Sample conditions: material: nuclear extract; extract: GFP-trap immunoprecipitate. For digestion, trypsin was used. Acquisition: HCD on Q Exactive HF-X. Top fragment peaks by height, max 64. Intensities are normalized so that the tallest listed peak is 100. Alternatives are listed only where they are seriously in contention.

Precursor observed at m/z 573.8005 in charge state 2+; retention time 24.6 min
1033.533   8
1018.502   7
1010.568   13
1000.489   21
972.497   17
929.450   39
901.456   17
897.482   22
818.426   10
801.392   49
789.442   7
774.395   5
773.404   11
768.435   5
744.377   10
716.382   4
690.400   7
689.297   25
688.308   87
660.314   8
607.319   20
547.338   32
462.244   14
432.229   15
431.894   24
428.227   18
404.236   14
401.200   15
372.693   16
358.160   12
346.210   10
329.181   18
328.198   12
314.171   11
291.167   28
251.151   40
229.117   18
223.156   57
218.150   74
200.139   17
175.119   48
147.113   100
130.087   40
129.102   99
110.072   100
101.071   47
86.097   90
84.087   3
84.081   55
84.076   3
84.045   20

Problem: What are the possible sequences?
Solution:
#1 RAAEMELQAK (very high)

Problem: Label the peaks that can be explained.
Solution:
  84.045 E-H2O immonium
  84.081 K-NH3 immonium
  86.097 L/I immonium
  101.071 Q immonium
  129.102 y1-H2O
  130.087 y1-NH3
  147.113 y1
  200.139 y2-H2O
  218.150 y2
  328.198 y3-H2O
  329.181 y3-NH3
  346.210 y3
  401.200 b7^2
  428.227 b4
  660.314 a6
  688.308 b6
  801.392 b7
  901.456 a8
  929.450 b8
  972.497 a9
  1000.489 b9

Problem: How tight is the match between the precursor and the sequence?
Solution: We calculate m/z 573.8004, so the error is +0.1 ppm.

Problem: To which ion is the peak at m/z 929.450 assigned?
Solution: Ion: b8. m/z: 929.450. Corresponds to the first 8 residues (RAAEMELQ), charge 1+.